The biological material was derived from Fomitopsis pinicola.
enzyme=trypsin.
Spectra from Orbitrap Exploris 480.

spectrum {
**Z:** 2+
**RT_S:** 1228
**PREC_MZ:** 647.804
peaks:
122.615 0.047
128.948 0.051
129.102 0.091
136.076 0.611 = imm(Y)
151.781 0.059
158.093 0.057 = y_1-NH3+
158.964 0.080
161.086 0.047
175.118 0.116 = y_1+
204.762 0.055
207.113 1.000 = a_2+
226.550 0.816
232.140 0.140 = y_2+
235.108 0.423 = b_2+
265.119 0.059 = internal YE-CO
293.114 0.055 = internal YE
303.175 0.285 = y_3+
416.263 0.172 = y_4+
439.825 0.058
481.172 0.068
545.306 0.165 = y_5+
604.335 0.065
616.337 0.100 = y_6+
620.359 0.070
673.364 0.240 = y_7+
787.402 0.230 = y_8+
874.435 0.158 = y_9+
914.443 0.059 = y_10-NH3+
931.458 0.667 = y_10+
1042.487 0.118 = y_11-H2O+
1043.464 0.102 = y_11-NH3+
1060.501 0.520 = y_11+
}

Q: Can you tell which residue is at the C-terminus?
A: Arginine (R).

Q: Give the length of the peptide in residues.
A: It contains 13 residues.

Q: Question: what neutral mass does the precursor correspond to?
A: Computed: 1293.593 Da. Method: (m/z − 1.00728) × 2.

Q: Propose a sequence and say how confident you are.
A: AYEGSNGAEIAGR (99%)

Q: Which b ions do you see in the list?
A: b2.

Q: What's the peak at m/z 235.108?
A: m/z 235.108 is due to b_2+, that is, the first 2 residues (AY), charge 1+.

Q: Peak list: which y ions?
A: y1, y2, y3, y4, y5, y6, y7, y8, y9, y10 and y11.

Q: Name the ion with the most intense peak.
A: The peak at m/z 207.113 is assigned to a_2+, which represents the first 2 residues (AY), charge 1+, minus CO.